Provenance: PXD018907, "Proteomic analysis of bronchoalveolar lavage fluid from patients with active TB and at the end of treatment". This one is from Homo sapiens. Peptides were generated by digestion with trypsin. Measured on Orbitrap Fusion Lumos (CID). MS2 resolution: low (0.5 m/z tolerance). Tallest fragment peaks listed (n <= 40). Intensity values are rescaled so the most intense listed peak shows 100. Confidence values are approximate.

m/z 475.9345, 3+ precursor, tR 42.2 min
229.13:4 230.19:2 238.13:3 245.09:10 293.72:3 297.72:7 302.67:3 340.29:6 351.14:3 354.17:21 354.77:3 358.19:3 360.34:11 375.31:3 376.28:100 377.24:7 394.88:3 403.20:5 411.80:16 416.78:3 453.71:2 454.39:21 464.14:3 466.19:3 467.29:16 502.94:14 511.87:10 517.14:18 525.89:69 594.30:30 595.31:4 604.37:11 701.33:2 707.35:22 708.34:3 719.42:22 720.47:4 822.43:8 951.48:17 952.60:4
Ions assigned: 238.13 -> y2²⁺, 297.72 -> b5²⁺, 302.67 -> y3²⁺, 354.17 -> b6²⁺, 358.19 -> y1-H2O, 360.34 -> y4²⁺, 376.28 -> y1, 377.24 -> y1 iso1, 411.80 -> b7²⁺, 416.78 -> y5²⁺, 466.19 -> b4, 467.29 -> b8-H2O²⁺, 525.89 -> b9²⁺, 594.30 -> b5 or y8²⁺, 604.37 -> y3, 701.33 -> y4-H2O, 707.35 -> b6, 708.34 -> b6 iso1, 719.42 -> y4, 720.47 -> y4 iso1, 822.43 -> b7, 951.48 -> b8, 952.60 -> b8 iso1
Candidate: HTLNQIDEVK[TMT6plex] (confidence 0.99)
Chemical formula: C59[13C]4H105N16[15N]O20
Theoretical neutral mass: 1424.7826 Da
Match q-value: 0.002
Protein: Alpha-2-HS-glycoprotein (AHSG, P02765)
Precursor neutral mass: 1424.782 Da